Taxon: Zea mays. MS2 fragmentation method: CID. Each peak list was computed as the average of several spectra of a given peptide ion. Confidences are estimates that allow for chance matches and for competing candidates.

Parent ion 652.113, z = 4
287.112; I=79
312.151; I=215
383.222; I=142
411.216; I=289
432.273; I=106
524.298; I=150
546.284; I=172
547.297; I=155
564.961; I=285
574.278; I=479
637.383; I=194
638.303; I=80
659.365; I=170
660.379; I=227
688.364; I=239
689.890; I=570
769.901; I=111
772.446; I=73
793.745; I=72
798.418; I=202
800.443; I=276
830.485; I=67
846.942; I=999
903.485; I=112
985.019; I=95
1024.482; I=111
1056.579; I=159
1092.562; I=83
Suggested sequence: LIPVDVYLPGC(cam)PPKPEAVIDALTK
Reliability: very high, 99%
Mods: carbamidomethylation on C11
Explained intensity: 79%
Bond coverage: 12 of 23
Protein match: NAD(P)H-quinone oxidoreductase subunit K, chloroplastic (ndhK, P06670)
Position in protein: 129-152
Taxon: Zea mays
Order not fixed by the main ion series: P3-V6, P12-K14, P15-E16, A17-V18, A21-K24
Marked peaks: 312.151 internal-PVD, 411.216 internal-PVDV, 432.273 y4, 547.297 y5, 564.961 y16^3+, 574.278 internal-PVDVY, 637.383 b6, 660.379 y6, 689.890 y13^2+, 769.901 y14^2+, 772.446 a7, 793.745 y22^3+, 798.418 y15^2+, 800.443 b7, 830.485 y8, 846.942 y16^2+, 903.485 y17^2+, 985.019 y18^2+, 1056.579 y10